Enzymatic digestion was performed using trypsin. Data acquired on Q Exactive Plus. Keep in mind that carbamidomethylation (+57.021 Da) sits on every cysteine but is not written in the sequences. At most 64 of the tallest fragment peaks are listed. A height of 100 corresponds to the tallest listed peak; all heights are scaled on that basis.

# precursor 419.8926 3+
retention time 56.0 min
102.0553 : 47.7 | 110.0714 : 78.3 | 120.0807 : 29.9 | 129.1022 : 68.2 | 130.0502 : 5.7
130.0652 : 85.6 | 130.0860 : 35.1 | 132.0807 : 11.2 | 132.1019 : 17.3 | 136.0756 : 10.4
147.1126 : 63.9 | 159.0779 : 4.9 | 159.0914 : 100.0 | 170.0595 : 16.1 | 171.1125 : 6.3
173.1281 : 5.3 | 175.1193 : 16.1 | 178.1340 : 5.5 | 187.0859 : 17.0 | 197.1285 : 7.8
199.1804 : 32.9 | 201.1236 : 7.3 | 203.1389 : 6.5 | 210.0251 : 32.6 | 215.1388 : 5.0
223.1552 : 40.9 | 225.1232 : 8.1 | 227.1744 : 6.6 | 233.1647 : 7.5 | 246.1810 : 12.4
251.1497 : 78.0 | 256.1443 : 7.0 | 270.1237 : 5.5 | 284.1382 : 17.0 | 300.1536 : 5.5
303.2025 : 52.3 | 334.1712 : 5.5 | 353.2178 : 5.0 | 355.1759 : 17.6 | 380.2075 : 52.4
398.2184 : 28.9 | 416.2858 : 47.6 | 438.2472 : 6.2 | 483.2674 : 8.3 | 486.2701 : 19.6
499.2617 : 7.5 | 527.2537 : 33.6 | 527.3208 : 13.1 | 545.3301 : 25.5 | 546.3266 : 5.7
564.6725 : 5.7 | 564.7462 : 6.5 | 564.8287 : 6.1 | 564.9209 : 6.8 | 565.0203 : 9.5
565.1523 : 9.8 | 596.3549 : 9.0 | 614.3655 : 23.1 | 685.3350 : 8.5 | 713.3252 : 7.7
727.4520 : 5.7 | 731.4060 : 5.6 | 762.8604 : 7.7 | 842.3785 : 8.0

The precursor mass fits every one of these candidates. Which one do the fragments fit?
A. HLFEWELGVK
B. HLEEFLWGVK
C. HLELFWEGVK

Best fit: A
Match counts for b and y ions: 9 for A, 4 for B and 4 for C.

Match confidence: confident
Interpreted peaks: [(147.1126, "y(1)"), (246.1810, "y(2)"), (303.2025, "y(3)"), (416.2858, "y(4)"), (545.3301, "y(5)"), (731.4060, "y(6)"), (251.1497, "b(2)"), (398.2184, "b(3)"), (842.3785, "b(6)"), (129.1022, "y(1)-H2O"), (130.0860, "y(1)-NH3"), (527.3208, "y(5)-H2O"), (380.2075, "b(3)-H2O"), (223.1552, "a(2)"), (171.1125, "int(LG)"), (300.1536, "int(ELG)"), (102.0553, "imm(E)"), (110.0714, "imm(H)"), (120.0807, "imm(F)"), (159.0914, "imm(W)")]